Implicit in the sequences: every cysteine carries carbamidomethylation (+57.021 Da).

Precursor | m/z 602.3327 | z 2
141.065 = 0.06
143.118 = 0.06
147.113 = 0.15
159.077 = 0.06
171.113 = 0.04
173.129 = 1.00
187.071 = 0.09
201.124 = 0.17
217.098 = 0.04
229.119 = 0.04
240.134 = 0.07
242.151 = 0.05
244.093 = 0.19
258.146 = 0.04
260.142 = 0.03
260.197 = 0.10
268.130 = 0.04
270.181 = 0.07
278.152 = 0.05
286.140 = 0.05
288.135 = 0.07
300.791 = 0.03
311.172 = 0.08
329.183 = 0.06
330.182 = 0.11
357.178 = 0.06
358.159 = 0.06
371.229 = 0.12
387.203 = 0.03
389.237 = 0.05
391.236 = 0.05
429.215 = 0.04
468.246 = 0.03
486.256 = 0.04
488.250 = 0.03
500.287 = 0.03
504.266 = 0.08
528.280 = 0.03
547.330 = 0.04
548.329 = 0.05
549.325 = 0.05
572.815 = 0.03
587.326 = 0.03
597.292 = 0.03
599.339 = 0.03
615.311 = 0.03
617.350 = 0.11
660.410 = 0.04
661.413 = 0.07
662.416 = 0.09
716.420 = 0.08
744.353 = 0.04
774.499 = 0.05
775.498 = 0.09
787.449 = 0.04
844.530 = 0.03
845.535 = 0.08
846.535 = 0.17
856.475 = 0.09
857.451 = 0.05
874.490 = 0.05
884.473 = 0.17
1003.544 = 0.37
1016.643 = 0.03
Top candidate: SIFS(-h2o)AVLDELK (confidence 60%)
Matched peaks: 147.113 y1 | 260.197 y2 | 389.237 y3 | 504.266 y4 | 617.350 y5 | 716.420 y6 | 787.449 y7 | 856.475 y8 | 1003.544 y9 | 201.124 b2 | 488.250 b5 | 371.229 y3-H2O | 486.256 y4-H2O | 599.339 y5-H2O | 330.182 b3-H2O | 173.129 a2 | 141.065 int. S(-h2o)A | 143.118 int. AV-CO | 171.113 int. AV | 217.098 int. FS(-h2o) | 229.119 int. LD | 240.134 int. S(-h2o)AV | 288.135 int. FS(-h2o)A | 358.159 int. LDE | 387.203 int. FS(-h2o)AV

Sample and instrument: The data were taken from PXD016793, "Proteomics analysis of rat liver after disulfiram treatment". Sampled organism(s): Rattus norvegicus. Conditions of this sample: strain: Sprague-Dawley; material: liver; treatment: none (standard diet alone); dose: 0 mg/kg body weight; medium: standard diet; time: 12 weeks. Digest: trypsin. Fragmentation by HCD; spectra measured on Q Exactive.